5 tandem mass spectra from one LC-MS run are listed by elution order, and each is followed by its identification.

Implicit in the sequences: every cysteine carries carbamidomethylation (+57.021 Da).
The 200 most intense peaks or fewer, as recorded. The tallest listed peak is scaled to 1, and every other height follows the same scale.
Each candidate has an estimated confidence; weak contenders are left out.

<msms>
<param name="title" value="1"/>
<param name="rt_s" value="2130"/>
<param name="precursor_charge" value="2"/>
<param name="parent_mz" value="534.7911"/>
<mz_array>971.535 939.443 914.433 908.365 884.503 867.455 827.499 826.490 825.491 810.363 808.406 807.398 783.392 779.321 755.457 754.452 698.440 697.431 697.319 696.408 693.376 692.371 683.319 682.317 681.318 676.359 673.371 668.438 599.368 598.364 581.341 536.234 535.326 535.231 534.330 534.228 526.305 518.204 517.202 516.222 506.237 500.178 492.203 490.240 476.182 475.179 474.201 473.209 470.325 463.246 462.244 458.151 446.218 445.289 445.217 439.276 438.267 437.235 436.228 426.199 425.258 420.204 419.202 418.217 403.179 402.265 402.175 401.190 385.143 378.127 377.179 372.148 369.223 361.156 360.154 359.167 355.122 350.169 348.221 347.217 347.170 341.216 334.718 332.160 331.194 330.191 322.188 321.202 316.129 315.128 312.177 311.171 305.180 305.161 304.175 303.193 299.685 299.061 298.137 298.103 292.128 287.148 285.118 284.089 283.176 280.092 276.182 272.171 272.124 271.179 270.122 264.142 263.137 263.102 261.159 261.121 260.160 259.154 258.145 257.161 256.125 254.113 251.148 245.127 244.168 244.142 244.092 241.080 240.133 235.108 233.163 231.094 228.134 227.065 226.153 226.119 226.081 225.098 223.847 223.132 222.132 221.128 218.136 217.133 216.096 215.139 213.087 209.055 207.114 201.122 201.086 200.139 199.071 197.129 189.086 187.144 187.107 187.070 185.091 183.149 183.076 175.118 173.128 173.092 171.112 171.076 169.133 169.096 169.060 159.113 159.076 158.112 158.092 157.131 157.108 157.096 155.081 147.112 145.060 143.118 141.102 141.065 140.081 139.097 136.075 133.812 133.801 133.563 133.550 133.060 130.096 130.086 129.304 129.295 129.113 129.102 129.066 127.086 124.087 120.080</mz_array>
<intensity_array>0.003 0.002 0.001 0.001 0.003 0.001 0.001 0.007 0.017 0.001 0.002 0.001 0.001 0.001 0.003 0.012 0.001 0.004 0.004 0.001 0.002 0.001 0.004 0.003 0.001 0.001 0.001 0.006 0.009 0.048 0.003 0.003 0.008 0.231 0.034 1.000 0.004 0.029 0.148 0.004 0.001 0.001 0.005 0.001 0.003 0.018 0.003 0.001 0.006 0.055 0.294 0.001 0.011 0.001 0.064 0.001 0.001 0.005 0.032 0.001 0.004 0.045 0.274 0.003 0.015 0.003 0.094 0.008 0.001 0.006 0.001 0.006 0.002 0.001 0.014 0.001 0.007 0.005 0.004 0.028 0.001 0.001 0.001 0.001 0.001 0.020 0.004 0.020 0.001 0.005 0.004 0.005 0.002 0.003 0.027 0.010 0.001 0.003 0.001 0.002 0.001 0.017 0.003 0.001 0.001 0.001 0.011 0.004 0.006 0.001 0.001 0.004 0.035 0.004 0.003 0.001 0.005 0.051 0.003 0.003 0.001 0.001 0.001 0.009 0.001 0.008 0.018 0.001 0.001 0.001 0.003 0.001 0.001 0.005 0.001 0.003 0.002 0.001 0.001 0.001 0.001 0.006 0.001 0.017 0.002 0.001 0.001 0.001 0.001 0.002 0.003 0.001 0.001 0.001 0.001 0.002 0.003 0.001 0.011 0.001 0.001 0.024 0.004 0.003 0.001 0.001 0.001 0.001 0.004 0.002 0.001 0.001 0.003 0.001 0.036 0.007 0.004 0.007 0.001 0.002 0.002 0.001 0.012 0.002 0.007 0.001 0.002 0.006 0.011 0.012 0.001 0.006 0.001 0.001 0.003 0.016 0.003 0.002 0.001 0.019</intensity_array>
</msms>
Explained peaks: 175.118: y1; 598.364: y6; 299.685: y6^2+; 697.431: y7; 754.452: y8; 825.491: y9; 244.092: b2; 315.128: b3; 372.148: b4; 682.317: b8; 157.108: y1-18; 158.092: y1-17; 271.179: y2-17; 581.341: y6-17; 226.081: b2-18; 227.065: b2-17; 298.103: b3-17; 355.122: b4-17; 216.096: a2; 129.113: immonium R; 158.112: y1-18 13C; 316.129: b3 13C; 599.368: y6 13C; 698.440: y7 13C; 755.457: y8 13C; 826.490: y9 13C; 827.499: y9 13C2
Assignment: DQAGVPGGVIR (very likely, 90%)
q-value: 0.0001
Organism: Mus musculus
Observed mass: 1067.568 Da

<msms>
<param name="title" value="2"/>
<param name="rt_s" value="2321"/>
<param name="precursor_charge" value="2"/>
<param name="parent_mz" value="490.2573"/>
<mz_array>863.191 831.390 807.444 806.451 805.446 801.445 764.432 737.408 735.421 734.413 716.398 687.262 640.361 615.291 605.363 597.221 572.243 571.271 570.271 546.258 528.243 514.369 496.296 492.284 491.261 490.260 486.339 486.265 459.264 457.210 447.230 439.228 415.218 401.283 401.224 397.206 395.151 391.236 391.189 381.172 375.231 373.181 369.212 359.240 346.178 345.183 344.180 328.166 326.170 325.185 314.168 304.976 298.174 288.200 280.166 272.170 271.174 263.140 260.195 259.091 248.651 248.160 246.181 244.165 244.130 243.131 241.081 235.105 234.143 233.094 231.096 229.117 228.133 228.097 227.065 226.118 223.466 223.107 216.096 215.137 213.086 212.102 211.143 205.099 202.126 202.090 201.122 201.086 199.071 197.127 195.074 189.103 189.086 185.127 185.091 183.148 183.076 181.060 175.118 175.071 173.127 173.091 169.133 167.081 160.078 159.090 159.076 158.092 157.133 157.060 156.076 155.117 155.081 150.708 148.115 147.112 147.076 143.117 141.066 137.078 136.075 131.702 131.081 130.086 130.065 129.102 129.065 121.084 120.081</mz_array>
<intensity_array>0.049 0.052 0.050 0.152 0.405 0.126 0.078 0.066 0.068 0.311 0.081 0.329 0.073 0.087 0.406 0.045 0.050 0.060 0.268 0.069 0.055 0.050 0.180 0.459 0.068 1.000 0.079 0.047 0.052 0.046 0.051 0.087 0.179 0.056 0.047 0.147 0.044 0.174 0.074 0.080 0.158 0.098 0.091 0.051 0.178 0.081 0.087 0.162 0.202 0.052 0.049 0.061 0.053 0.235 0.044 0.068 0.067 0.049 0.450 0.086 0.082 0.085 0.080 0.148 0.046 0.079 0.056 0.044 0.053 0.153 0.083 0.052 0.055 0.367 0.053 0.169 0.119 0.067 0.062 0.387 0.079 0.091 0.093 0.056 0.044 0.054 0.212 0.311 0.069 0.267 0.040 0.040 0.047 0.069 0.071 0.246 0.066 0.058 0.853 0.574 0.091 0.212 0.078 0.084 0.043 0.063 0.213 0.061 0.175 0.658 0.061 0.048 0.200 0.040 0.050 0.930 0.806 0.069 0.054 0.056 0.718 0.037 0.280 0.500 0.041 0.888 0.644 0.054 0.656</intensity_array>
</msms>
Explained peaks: 147.112: y1; 260.195: y2; 391.236: y3; 492.284: y4; 605.363: y5; 734.413: y6; 805.446: y7; 175.071: b2; 129.102: y1-18; 130.086: y1-17; 716.398: y6-18; 157.060: b2-18; 228.097: b3-18; 147.076: a2; 490.260: precursor^2+; 314.168: AEL internal; 326.170: ELT-18 internal; 328.166: LTM-18 internal; 344.180: ELT internal; 346.178: LTM internal; 415.218: AELT internal; 459.264: LTMI internal; 148.115: y1 13C; 735.421: y6 13C; 806.451: y7 13C
Assignment: SSAELTMIK (near certain, 99%)
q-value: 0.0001
Organism: Mus musculus
Observed mass: 978.500 Da

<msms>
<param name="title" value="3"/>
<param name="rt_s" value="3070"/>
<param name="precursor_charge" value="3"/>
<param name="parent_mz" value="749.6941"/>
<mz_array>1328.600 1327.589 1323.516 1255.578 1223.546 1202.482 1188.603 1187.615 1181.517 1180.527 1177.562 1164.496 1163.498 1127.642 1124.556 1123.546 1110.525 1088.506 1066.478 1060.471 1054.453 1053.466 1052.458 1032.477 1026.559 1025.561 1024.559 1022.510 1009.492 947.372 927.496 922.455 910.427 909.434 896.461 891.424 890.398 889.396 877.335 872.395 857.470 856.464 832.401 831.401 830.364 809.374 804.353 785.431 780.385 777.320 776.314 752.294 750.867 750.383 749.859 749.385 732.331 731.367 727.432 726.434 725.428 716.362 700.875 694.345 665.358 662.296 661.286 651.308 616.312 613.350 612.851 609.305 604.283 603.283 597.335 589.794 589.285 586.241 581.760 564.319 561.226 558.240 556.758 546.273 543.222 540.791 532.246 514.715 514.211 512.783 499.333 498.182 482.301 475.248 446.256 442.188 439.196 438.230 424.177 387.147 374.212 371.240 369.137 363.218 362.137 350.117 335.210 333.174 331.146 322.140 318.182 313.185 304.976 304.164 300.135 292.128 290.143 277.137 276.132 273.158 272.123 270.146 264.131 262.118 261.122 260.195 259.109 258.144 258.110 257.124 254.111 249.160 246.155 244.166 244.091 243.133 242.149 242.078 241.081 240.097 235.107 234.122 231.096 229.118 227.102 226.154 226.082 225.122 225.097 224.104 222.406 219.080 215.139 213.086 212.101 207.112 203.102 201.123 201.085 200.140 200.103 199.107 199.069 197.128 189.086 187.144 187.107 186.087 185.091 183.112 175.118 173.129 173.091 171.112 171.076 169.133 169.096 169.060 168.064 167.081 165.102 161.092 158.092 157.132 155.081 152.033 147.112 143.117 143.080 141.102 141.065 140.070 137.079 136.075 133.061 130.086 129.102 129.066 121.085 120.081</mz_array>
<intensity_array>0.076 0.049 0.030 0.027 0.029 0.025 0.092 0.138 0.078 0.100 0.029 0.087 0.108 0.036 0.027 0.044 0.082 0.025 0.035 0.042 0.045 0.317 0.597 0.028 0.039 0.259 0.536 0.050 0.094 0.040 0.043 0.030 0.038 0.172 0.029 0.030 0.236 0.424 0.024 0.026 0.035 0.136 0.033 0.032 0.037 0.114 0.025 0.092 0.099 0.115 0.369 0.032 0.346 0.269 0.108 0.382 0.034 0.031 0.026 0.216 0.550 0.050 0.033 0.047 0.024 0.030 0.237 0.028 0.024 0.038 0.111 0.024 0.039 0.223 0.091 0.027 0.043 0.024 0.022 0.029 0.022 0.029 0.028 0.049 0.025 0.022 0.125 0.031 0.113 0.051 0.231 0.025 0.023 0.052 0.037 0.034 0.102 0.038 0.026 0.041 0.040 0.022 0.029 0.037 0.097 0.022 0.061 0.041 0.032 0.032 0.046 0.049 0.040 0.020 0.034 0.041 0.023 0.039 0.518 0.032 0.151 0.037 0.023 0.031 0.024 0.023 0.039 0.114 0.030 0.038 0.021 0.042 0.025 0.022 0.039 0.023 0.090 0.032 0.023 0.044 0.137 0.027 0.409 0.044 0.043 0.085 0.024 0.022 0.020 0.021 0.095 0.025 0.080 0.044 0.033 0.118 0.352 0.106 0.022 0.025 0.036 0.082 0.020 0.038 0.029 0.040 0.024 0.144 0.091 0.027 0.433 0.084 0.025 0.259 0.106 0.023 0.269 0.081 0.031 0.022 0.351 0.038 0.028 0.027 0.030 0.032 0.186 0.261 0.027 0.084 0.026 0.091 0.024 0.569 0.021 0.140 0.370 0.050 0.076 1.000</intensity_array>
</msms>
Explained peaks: 147.112: y1; 499.333: y4; 725.428: y6; 363.218: y6^2+; 856.464: y7; 927.496: y8; 1024.559: y9; 512.783: y9^2+; 1187.615: y10; 231.096: b2; 362.137: b3; 561.226: b5; 947.372: b8; 1060.471: b9; 129.102: y1-18; 130.086: y1-17; 482.301: y4-17; 213.086: b2-18; 543.222: b5-18; 203.102: a2; 300.135: PAM internal; 136.075: immonium Y; 137.079: immonium Y 13C; 726.434: y6 13C; 727.432: y6 13C2; 857.470: y7 13C; 1025.561: y9 13C; 1026.559: y9 13C2
Assignment: TEMAQQEEIYPAMPEPVRK (near certain, 99%)
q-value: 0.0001
Organism: Mus musculus
Observed mass: 2246.060 Da
Probably mixed in: STTSTIESFAAQEK (2+, m/z 750.36): 189.086: b2; 475.248: y4; 780.385: y7; 909.434: y8; 1022.510: y9

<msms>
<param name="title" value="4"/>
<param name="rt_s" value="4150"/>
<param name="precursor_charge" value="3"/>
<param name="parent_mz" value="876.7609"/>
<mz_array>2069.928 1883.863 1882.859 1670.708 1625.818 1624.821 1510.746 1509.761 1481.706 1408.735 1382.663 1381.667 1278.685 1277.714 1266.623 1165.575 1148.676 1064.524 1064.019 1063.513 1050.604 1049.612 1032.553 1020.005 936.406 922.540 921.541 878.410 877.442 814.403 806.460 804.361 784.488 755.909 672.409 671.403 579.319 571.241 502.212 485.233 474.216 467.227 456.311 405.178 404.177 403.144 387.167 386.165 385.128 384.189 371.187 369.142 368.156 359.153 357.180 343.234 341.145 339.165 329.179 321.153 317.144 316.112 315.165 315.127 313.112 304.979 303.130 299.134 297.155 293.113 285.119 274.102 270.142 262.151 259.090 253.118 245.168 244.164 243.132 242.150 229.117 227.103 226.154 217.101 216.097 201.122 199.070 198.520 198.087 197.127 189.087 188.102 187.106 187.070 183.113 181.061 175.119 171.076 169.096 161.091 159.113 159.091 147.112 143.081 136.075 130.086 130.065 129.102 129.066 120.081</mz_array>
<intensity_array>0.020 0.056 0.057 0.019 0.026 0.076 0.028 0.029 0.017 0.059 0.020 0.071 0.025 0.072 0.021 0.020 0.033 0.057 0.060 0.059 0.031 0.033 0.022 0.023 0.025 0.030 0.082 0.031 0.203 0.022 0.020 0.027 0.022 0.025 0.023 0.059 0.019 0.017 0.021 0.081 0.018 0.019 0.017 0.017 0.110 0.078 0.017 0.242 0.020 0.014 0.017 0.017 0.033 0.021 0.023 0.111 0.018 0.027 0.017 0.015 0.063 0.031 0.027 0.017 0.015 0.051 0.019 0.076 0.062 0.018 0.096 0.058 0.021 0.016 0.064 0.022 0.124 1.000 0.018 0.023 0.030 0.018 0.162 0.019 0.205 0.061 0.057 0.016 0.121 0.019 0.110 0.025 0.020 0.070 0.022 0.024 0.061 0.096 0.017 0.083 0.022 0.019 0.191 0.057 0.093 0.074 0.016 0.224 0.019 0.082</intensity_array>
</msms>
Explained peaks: 147.112: y1; 244.164: y2; 343.234: y3; 456.311: y4; 671.403: y6; 784.488: y7; 921.541: y8; 1049.612: y9; 1148.676: y10; 1277.714: y11; 1408.735: y12; 1624.821: y14; 1020.005: y18^2+; 1063.513: y19^2+; 189.087: b2; 317.144: b3; 404.177: b4; 129.102: y1-18; 130.086: y1-17; 226.154: y2-18; 171.076: b2-18; 299.134: b3-18; 386.165: b4-18; 485.233: b5-18; 161.091: a2; 159.113: SV-28 internal; 169.096: SV-18 internal; 183.113: LS-18 internal; 187.070: GE internal; 187.106: SV internal; 188.102: SQ-28 internal; 197.127: VP internal; 198.087: SQ-18 internal; 201.122: LS internal; 216.097: SQ internal; 229.117: EV internal; 242.150: QI internal; 259.090: EE internal; 274.102: SGE internal; 285.119: SQS-18 internal; 297.155: QSV-18 internal; 303.130: SQS internal; 315.165: QSV internal; 316.112: GEE internal; 329.179: LSQ internal; 403.144: SGEE internal; 217.101: SQ internal 13C; 245.168: y2 13C; 387.167: b4-18 13C; 405.178: b4 13C; 672.409: y6 13C; 922.540: y8 13C; 1064.019: y19^2+ 13C; 1064.524: y19^2+ 13C2; 1625.818: y14 13C
Assignment: TSQSVSGEEVDTMEVQHLSQIVPK (near certain, 99%)
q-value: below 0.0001
Organism: Mus musculus
Observed mass: 2627.261 Da

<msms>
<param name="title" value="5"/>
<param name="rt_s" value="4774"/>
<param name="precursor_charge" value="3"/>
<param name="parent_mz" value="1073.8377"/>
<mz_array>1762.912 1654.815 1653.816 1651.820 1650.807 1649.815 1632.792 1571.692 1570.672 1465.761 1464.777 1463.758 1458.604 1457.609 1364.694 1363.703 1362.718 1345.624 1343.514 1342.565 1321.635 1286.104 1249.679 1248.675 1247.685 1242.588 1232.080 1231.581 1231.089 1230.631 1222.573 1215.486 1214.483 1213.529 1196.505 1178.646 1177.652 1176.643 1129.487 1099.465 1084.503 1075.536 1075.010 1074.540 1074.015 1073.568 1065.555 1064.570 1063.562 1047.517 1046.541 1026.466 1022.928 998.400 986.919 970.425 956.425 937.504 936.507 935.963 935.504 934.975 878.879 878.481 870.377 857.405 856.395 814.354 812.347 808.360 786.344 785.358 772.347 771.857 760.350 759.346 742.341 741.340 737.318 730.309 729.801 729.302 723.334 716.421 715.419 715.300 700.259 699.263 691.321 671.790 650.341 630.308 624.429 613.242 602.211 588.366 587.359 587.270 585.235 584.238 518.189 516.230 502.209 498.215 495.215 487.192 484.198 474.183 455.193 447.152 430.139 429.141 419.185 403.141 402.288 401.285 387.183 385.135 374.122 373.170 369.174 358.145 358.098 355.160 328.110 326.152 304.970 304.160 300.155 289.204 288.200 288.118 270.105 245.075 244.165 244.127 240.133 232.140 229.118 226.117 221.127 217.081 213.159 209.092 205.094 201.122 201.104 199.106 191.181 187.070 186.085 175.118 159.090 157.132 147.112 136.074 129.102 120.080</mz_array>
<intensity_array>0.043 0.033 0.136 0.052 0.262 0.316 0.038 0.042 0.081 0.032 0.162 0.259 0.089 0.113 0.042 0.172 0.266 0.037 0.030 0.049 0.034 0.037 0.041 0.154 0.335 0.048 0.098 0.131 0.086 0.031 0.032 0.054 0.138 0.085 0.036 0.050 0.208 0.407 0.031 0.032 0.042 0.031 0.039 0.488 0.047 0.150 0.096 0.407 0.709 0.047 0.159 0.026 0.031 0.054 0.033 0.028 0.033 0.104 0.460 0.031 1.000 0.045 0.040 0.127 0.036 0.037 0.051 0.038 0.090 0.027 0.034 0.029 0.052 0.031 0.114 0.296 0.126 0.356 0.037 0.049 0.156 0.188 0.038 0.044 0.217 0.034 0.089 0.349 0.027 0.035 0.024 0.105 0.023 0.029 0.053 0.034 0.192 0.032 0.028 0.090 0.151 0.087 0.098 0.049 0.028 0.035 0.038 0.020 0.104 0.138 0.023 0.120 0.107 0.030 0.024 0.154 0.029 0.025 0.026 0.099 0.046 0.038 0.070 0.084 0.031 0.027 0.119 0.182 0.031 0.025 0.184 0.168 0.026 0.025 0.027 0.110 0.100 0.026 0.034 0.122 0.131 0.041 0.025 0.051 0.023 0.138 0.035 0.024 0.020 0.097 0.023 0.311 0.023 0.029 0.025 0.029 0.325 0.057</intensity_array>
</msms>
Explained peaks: 175.118: y1; 288.200: y2; 401.285: y3; 587.359: y4; 715.419: y5; 878.481: y6; 935.504: y7; 1063.562: y8; 1176.643: y9; 1247.685: y10; 1362.718: y11; 1463.758: y12; 1649.815: y14; 1762.912: y15; 1231.089: y21^2+; 244.127: b2; 373.170: b3; 502.209: b4; 630.308: b5; 759.346: b6; 856.395: b7; 1084.503: b9; 1213.529: b10; 1342.565: b11; 671.790: b11^2+; 1457.609: b12; 729.302: b12^2+; 1570.672: b13; 814.354: b14^2+; 878.879: b15^2+; 986.919: b17^2+; 1046.541: y8-17; 1632.792: y14-17; 1222.573: y21-17^2+; 226.117: b2-18; 355.160: b3-18; 484.198: b4-18; 741.340: b6-18; 1196.505: b10-17; 870.377: b15-17^2+; 186.085: QG internal; 187.070: GE internal; 201.122: DI-28 internal; 217.081: TD internal; 229.118: DI internal; 245.075: ED internal; 270.105: GET-18 internal; 288.118: GET internal; 300.155: IGE internal; 326.152: PPM internal; 369.174: KEE-18 internal; 387.183: KEE internal; 403.141: GETD internal; 455.193: EPPM internal; 516.230: EEKE internal; 584.238: PPMEE internal; 602.211: PMEED internal; 699.263: PPMEED internal; 136.074: immonium Y; 159.090: immonium W; 289.204: y2 13C; 402.288: y3 13C; 588.366: y4 13C; 716.421: y5 13C; 729.801: b12^2+ 13C; 730.309: b12^2+ 13C2; 742.341: b6-18 13C; 760.350: b6 13C; 857.405: b7 13C; 936.507: y7 13C; 937.504: y7 13C2; 1064.570: y8 13C; 1177.652: y9 13C; 1178.646: y9 13C2; 1231.581: y21^2+ 13C; 1232.080: y21^2+ 13C2; 1458.604: b12 13C; 1650.807: y14 13C; 1651.820: y14 13C2
Assignment: DKEEKEPPMEEDIGETDALQGYQWLLR (near certain, 99%)
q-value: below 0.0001
Observed mass: 3218.491 Da

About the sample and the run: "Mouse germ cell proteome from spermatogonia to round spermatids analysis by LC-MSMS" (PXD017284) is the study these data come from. The sample is from Mus musculus. Recorded for this sample: material: male germ cells; fraction: fraction 1. Proteins were cut into peptides with trypsin. Precursors were fragmented using HCD; instrument: Q Exactive HF.